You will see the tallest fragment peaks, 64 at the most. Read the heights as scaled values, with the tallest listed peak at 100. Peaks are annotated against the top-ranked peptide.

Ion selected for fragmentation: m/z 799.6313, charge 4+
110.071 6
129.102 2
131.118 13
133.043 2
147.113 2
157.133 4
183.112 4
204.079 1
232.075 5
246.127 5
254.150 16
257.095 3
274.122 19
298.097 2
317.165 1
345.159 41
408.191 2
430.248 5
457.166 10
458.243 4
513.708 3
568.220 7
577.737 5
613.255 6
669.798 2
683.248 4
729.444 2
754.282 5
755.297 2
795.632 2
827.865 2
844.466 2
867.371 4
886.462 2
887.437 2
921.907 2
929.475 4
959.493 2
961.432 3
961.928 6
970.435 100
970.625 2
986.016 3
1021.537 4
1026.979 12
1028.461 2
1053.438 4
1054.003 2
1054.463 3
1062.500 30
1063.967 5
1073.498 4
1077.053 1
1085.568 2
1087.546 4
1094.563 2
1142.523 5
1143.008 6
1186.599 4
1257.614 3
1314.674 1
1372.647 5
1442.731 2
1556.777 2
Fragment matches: 110.07 -> imm. H, 129.10 -> y(1)-H2O, 133.04 -> imm. C(cam), 147.11 -> y(1), 298.10 -> b(2), 457.17 -> b(7)²⁺, 513.71 -> b(8)²⁺, 577.74 -> b(9)²⁺, 613.26 -> b(10)²⁺, 669.80 -> b(11)²⁺, 729.44 -> y(6), 827.87 -> b(14)²⁺, 844.47 -> y(7), 929.48 -> y(16)²⁺, 959.49 -> y(8), 986.02 -> y(17)²⁺, 1021.54 -> y(18)²⁺, 1077.05 -> y(19)-NH3²⁺, 1085.57 -> y(19)²⁺, 1087.55 -> y(9), 1314.67 -> y(11), 1442.73 -> y(12)
Candidate: HC[Carbamidomethyl]AYEHDIQALSTQVQQVQDDGQRLQK
Confidence: 0.90
Elemental formula: C133H211N43O47S; Calculated monoisotopic mass: 3194.5163 Da; Error: -6.3 ppm; Explained intensity: 16%; Backbone bonds with an ion: 14 of 26; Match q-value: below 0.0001; Species: Mus musculus; Measured neutral mass: 3194.496 Da
Another precursor seems to contribute: LC[Carbamidomethyl]AIPNLRENYGELADC[Carbamidomethyl]C[Carbamidomethyl]TK/3 at m/z 799.70, with 274.12 -> b(2), 345.16 -> b(3), 408.19 -> y(3), 458.24 -> b(4), 568.22 -> y(4), 683.25 -> y(5), 754.28 -> y(6), 867.37 -> y(7), 1053.44 -> y(9)

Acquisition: Species listed for the study: Homo sapiens and Mus musculus. Conditions of this sample: strain: C57BL/6; material: cerebellum; genotype: Sacs knockout; extract: whole tissue lysate (8 M urea); method: Orbitrap Exploris 480. Digestion was done with trypsin. Fragmentation was carried out by HCD.